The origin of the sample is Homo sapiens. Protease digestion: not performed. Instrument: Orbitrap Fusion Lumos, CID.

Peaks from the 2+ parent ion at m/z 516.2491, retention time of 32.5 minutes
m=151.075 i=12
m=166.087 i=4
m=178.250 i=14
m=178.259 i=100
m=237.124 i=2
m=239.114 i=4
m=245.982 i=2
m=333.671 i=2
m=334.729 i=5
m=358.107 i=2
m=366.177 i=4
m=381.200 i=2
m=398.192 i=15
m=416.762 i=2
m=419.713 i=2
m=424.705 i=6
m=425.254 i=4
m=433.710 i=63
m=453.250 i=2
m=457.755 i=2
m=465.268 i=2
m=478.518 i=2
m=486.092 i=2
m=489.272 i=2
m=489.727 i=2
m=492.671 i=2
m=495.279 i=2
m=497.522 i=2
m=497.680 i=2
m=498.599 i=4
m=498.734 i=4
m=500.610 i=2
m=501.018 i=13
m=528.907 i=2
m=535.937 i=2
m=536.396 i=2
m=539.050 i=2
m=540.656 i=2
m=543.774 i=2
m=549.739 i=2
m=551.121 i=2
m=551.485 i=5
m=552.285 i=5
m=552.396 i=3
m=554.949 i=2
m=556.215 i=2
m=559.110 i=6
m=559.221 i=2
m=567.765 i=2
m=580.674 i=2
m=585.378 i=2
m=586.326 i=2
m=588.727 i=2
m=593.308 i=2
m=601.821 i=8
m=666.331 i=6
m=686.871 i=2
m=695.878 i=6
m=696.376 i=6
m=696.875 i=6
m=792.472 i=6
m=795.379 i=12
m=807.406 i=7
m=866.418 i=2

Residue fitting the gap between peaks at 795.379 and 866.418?
gap=71.039; residue=alanine (A); residue mass=71.037

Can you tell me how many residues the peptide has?
9 residues in total.

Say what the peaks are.
166.087: y1+ +F | 237.124: y2+ +A | 807.406: y7+ | 381.200: b3+ +SHR | 666.331: b6+ +DGL | 333.671: b6++ | 795.379: b7+ +E | 398.192: b7++ | 866.418: b8+ +A | 433.710: b8++ | 424.705: b8-H2O++

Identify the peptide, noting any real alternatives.
SHRDGLEAF
Certainty: 99%
Also possible: none